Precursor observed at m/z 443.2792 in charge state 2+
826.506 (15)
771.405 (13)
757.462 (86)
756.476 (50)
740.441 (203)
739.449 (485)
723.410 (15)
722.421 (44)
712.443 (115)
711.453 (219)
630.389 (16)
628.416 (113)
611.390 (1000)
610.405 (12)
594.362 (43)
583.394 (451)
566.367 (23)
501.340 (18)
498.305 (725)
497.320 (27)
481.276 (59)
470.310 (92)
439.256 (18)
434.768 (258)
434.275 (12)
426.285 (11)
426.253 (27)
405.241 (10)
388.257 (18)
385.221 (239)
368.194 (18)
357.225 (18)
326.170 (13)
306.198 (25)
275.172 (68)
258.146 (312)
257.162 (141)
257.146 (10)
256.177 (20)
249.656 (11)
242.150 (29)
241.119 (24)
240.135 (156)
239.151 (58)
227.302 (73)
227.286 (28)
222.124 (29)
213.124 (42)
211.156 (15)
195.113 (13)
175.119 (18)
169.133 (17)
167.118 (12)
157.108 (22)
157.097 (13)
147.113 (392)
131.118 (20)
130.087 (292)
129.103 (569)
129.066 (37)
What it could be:
1. RVELLQK, fair, 65%
Neutral mass: 884.544 Da
What each peak is: 129.103 (y1-H2O), 130.087 (y1-NH3), 147.113 (y1), 239.151 (b2-NH3), 242.150 (int LQ), 249.656 (b4++), 256.177 (b2), 257.162 (y2-H2O), 258.146 (y2-NH3), 275.172 (y2), 306.198 (b5++), 357.225 (a3), 368.194 (b3-NH3), 385.221 (b3), 388.257 (y3), 434.275 (prec-H2O++), 434.768 (prec-NH3++), 470.310 (a4), 481.276 (b4-NH3), 498.305 (b4), 501.340 (y4), 583.394 (a5), 594.362 (b5-NH3), 611.390 (b5), 630.389 (y5), 711.453 (a6), 722.421 (b6-NH3), 739.449 (b6)

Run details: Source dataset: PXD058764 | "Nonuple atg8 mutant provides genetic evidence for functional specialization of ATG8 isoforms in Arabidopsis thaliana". The sample is from Arabidopsis thaliana. The study tests whether the nine ATG8 isoforms of Arabidopsis thaliana have specialised functions, using a nonuple atg8 mutant complemented with single isoforms. Proximity labelling proteomics (TurboID fused to ATG8A or ATG8H, with TurboID alone as control) in seedlings under nitrogen starvation or control medium identifies isoform-specific interactors. The sample: strain: Col-0; material: seedlings, 7-day-old; extract: streptavidin pull-down of biotinylated proteins, on-bead trypsin digest. Digest: trypsin. Which instrument and fragmentation? Orbitrap Exploris 480 and HCD.